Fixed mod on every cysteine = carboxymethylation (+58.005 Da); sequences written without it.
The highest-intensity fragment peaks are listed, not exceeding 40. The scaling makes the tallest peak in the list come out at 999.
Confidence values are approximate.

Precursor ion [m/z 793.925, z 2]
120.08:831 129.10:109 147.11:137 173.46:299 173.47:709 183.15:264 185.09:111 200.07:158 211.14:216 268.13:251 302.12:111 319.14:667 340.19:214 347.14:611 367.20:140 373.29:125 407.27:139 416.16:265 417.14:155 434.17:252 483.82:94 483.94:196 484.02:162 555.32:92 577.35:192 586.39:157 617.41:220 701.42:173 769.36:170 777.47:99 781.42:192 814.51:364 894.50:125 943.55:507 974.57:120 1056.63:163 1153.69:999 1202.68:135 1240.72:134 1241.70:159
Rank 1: [Formyl]-GNFSPLELDNVLLK
Conf.: 85%
Also possible: n/a
Mods: formylation on the N-terminus
Calculated mass: 1585.8352 Da
Backbone bonds with an ion: 10 of 13
Matched peaks:
120.08  F immonium
129.10  y1-H2O
147.11  y1
183.15  internal PL-CO
185.09  internal SP
200.07  b2
211.14  internal PL
319.14  a3
340.19  internal PLE
347.14  b3
373.29  y3
416.16  b4-H2O
417.14  b4-NH3
434.17  b4
577.35  y10++
586.39  y5
701.42  y6
814.51  y7
943.55  y8
1056.63  y9
1153.69  y10
1240.72  y11

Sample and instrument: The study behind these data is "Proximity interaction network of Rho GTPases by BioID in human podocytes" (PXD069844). The origin of the sample is Homo sapiens. Conditions of this sample: material: immortalized podocytes, streptavidin pulldown; treatment: BioID bait Cdc42; genotype: wild type. Cleaved with trypsin. Mass spectrometer used: Orbitrap Fusion.